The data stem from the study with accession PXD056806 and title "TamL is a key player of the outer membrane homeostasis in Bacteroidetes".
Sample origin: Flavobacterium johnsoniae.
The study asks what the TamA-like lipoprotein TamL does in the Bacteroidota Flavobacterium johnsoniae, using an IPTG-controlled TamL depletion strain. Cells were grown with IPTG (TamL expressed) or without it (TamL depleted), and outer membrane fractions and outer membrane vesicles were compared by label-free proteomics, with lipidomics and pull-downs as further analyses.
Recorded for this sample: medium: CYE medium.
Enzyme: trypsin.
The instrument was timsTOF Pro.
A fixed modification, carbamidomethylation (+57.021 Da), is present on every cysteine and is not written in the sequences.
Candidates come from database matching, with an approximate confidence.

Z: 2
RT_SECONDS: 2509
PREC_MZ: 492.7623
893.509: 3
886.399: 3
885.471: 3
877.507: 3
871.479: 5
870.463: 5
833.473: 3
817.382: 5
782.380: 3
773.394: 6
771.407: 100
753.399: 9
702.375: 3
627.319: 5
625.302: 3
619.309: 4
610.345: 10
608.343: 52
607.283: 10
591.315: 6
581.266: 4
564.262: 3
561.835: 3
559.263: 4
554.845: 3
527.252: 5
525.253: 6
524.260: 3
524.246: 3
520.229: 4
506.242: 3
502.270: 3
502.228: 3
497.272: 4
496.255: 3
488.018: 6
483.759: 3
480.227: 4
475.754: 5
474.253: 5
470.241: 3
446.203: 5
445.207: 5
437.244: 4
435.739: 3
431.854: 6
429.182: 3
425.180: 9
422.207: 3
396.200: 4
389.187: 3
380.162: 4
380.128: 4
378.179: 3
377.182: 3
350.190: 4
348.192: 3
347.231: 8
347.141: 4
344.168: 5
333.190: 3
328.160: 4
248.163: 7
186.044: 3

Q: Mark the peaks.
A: 248.163 y2, 347.231 y3, 608.343 y5, 771.407 y6, 870.463 y7, 435.739 y7(2+), 377.182 b4, 591.315 y5-NH3, 753.399 y6-H2O, 483.759 precursor-H2O(2+), 348.192 int. FVT, 425.180 int. YNF

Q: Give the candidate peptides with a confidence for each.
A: GGVYNFVTK (99%)

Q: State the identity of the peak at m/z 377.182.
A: The m/z 377.182 peak is b4, meaning the first 4 residues (GGVY), charge 1+.

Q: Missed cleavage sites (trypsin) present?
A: None.

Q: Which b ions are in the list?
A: b4.